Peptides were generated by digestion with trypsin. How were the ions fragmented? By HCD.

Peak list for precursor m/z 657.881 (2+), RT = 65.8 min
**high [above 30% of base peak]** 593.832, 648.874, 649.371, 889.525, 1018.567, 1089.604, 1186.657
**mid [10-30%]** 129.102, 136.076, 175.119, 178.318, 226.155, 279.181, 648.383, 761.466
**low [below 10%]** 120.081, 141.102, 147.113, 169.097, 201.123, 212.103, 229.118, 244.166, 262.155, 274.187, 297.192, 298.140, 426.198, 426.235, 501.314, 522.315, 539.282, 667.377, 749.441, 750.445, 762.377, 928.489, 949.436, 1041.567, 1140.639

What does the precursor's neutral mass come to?
In daltons, 1313.747, from (m/z − 1.00728) × 2.

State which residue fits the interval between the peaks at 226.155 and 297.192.
A gap of 71.037 fits alanine (A), residue mass 71.037.

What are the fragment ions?
ion	m/z
y1+ +R	175.119
y2+ +V	274.187
y4+ +NL	501.314
y5+ +F	648.383
y6+ +L	761.466
y7+ +Q	889.525
y8+ +E	1018.567
y9+ +A	1089.604
y10+ +P	1186.657
y10++	593.832
b2+ +KP	226.155
b3+ +A	297.192
b4+ +E	426.235
b6+ +QL	667.377
b8+ +FN	928.489
b9+ +L	1041.567
b10+ +V	1140.639
b3-H2O+	279.181
precursor-H2O++	648.874
precursor-NH3++	649.371
internal PA-CO	141.102
internal PA	169.097
internal PAE	298.140
internal PAEQ	426.198
internal PAEQL	539.282
Imm-F	120.081

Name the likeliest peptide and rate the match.
KPAEQLFNLVR
Certainty: 99%
Alternative assignments: none

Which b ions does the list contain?
b2, b3, b4, b6, b8, b9 and b10.

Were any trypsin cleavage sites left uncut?
It has none.

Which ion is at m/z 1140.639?
Identity of m/z 1140.639: b10+ - the first 10 residues (KPAEQLFNLV), charge 1+.

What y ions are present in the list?
y1, y2, y4, y5, y6, y7, y8, y9 and y10.